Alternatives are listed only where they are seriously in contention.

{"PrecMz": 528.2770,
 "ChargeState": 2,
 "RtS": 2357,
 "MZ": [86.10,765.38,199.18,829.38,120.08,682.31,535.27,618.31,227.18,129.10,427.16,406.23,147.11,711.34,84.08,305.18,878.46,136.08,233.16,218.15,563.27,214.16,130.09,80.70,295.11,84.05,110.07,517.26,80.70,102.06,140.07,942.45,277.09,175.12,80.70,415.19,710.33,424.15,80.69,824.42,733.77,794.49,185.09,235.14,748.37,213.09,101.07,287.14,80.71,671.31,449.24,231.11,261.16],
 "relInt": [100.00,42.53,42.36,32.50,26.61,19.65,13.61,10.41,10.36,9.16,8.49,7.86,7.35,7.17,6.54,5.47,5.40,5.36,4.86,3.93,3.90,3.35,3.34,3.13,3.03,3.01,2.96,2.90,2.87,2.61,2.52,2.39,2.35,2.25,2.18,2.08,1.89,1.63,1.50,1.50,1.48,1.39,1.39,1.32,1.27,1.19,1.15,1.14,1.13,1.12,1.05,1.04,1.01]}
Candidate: LLFM[Oxidation]ETSAK (prob. 50%); alternatively LIFM[Oxidation]ETSAK (prob. 50%)
The I/L forms fit the peaks equally well.
Marked peaks under the best match:
immonium E-H2O: 84.05
immonium K-NH3: 84.08
immonium L/I: 86.10
immonium E: 102.06
immonium F: 120.08
y1-H2O: 129.10
y1-NH3: 130.09
y1: 147.11
a2: 199.18
y2: 218.15
b2: 227.18
int(LF-CO): 233.16
int(LF): 261.16
int(M[Oxidation]E): 277.09
int(FM[Oxidation]): 295.11
y3: 305.18
y4: 406.23
y7^2: 415.19
int(FM[Oxidation]E): 424.15
y5-H2O: 517.26
y5: 535.27
y6-CH4SO: 618.31
y6: 682.31
y7-CH4SO: 765.38
y7: 829.38
y8-CH4SO: 878.46
y8: 942.45

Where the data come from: Material from Schistosoma mansoni was analysed. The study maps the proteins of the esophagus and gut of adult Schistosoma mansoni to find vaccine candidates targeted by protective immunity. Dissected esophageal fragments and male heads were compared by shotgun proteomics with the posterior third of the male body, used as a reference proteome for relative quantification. Sample conditions: material: esophageal fragment; time: adult, 45 days after mouse infection. Cleaved with trypsin.